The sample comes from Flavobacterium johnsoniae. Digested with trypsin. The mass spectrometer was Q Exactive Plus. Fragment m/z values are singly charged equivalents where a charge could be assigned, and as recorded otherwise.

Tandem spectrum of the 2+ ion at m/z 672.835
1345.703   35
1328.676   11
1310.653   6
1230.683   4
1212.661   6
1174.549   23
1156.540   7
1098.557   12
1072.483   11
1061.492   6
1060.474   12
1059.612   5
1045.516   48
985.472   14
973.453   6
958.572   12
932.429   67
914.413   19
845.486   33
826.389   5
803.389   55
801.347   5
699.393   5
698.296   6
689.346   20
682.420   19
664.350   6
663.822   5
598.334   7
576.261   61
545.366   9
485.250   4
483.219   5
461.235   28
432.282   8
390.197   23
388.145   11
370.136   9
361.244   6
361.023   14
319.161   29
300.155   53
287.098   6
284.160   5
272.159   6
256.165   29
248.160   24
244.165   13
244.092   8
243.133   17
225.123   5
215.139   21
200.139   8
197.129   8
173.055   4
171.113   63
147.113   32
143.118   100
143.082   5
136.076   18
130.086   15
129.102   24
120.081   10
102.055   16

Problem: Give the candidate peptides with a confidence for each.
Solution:
- GIELENIDAAD[+57.0215]K	90%

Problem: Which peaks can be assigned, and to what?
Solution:
y1 +K 147.113
y2 +D[+57.0215] 319.161
y3 +A 390.197
y4 +A 461.235
y5 +D 576.261
y6 +I 689.346
y7 +N 803.389
y8 +E 932.429
y9 +L 1045.516
y10 +E 1174.549
b2 +GI 171.113
b3 +E 300.155
y1-18 129.102
y1-17 130.086
y8-18 914.413
y10-18 1156.540
a2 143.118
a3 272.159
int AA 143.082
int IE-28 215.139
int IE-18 225.123
int IE 243.133
int EN 244.092
E immonium 102.055

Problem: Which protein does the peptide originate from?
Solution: Do/DeqQ family serine protease (SAMN05444388_102658, A0A1M5JSQ4), residues 381 to 392 (other genes whose proteins hold it: 1).

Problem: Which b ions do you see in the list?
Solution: b2 and b3.

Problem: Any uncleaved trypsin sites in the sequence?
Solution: No missed sites.